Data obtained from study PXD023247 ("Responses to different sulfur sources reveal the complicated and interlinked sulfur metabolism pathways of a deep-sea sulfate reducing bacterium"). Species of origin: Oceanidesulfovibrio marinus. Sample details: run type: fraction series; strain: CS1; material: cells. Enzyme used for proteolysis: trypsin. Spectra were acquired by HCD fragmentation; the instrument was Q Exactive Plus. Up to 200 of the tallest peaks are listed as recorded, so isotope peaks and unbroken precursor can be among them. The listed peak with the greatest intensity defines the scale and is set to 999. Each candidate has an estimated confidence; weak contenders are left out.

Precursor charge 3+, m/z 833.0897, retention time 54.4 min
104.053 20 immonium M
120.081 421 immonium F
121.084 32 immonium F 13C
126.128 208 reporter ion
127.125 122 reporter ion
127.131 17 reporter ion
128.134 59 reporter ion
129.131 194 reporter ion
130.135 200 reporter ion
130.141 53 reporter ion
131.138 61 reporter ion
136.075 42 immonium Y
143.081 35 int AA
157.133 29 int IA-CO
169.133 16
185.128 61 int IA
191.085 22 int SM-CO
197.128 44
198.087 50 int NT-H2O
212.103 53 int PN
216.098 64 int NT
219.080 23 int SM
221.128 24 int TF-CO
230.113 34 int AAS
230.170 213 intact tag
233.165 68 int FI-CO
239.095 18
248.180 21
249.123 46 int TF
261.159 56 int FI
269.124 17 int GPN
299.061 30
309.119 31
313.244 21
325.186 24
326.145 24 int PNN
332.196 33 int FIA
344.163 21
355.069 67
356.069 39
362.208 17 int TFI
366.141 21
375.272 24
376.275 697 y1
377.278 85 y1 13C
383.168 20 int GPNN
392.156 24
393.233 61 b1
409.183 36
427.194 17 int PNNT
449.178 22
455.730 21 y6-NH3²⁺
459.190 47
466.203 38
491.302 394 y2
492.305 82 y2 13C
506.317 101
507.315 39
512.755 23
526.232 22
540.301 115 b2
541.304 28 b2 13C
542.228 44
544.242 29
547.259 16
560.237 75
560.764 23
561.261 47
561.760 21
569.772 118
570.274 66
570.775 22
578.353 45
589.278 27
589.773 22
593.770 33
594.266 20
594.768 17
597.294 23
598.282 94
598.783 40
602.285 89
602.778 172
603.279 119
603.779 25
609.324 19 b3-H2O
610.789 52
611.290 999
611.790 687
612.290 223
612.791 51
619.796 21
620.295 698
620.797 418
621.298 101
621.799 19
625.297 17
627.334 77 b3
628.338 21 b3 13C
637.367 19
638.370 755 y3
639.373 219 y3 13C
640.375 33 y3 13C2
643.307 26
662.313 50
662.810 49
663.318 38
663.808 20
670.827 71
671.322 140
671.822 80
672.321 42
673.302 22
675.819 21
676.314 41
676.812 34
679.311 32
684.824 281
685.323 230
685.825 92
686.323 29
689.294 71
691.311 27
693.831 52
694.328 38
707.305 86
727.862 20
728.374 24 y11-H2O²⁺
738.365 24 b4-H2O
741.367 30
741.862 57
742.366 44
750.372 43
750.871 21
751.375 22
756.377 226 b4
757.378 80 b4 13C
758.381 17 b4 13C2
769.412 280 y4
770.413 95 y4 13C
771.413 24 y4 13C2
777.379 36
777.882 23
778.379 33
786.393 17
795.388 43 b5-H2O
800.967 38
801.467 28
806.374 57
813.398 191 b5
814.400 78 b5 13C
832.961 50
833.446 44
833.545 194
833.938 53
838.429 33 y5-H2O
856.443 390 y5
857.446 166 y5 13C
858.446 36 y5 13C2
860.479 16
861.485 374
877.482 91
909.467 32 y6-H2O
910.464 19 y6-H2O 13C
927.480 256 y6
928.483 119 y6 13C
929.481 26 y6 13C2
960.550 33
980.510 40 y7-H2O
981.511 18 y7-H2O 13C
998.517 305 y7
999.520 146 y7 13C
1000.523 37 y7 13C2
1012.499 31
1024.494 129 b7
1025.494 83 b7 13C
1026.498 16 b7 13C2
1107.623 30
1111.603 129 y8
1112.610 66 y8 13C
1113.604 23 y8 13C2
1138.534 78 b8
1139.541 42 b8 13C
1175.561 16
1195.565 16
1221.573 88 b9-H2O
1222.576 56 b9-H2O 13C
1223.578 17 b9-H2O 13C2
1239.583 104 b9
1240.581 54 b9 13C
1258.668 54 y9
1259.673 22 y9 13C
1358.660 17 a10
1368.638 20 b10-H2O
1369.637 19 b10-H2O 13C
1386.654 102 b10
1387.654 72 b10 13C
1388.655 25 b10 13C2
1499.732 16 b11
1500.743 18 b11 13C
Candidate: (tmt)-YFSEGPNNTFIAASMFDK(tmt) [confident]
Mods: a TMT 6/10/11-plex tag on the N-terminus and a TMT 6/10/11-plex tag on K18; Theoretical neutral mass: 2496.2401 Da; Cleavages seen: 16 of 17; Protein: Class I SAM-dependent methyltransferase (E8L03_08670, A0ABX6NEI6); Residues: 119-136; Residues whose order the peaks leave open: P6-N7